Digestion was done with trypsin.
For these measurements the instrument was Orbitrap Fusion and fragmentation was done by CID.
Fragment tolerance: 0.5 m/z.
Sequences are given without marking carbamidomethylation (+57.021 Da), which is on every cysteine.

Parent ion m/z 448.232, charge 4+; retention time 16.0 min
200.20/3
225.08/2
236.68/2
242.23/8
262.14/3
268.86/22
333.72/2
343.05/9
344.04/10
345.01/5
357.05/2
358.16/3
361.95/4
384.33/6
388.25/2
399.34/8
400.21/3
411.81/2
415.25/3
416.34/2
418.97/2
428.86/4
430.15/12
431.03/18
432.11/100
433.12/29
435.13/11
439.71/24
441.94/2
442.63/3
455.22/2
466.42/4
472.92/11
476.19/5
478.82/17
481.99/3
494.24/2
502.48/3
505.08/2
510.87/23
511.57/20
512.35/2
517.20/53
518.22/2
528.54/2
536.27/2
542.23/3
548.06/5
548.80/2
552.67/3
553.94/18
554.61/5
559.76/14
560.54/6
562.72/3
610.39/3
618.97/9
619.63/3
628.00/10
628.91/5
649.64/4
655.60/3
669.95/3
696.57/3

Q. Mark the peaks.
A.
242.23 b2
262.14 y2
268.86 y4^2+
357.05 b3
399.34 y3
400.21 y3 iso1
478.82 y12^3+
494.24 b4
511.57 y9^2+
517.20 y13^3+
536.27 y4
559.76 y14^3+
618.97 b11-H2O^2+
628.00 b11^2+

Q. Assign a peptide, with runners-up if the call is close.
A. LQDHFKANGKDHHSR - secure, 99%

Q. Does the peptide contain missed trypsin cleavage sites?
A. 2, C-terminal to K6 and K10.

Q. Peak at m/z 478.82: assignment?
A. The peak at m/z 478.82 belongs to y12^3+, i.e. the last 12 residues (HFKANGKDHHSR), charge 3+.

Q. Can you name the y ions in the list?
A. y2, y3, y4, y9, y12, y13 and y14.